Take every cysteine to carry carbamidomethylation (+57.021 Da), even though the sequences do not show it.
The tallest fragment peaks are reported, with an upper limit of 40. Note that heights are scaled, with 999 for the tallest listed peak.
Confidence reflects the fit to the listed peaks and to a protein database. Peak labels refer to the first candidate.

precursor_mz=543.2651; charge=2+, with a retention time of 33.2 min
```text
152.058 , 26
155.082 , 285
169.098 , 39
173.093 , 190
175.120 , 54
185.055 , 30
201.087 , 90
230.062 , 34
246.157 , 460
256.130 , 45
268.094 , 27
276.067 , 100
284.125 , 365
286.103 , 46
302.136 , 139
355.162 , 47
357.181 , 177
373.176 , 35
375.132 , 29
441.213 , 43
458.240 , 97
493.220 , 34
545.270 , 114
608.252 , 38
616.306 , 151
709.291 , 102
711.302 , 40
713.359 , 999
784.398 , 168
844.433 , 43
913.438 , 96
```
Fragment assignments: 155.082 b2-H2O, 169.098 int(AP), 173.093 b2, 175.120 y1, 201.087 int(EA), 246.157 y2, 256.130 int(PAS), 284.125 b3-H2O, 302.136 b3, 355.162 b4-H2O, 357.181 y7 2+, 373.176 b4, 441.213 y4-NH3, 458.240 y4, 545.270 y5, 616.306 y6, 713.359 y7, 784.398 y8, 913.438 y9
Proposed sequence: ATEAPASPDAR (99%)
PTMs: none
Precursor error: +0.7 ppm
Explained intensity: 87%
Bonds covered: 8 of 10
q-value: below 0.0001
Organism: Ruegeria pomeroyi
Precursor neutral mass: 1084.516 Da

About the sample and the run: The study covers Alteromonas macleodii and Ruegeria pomeroyi DSS-3. The enzyme used for digestion was trypsin. Spectrometer: Orbitrap Fusion.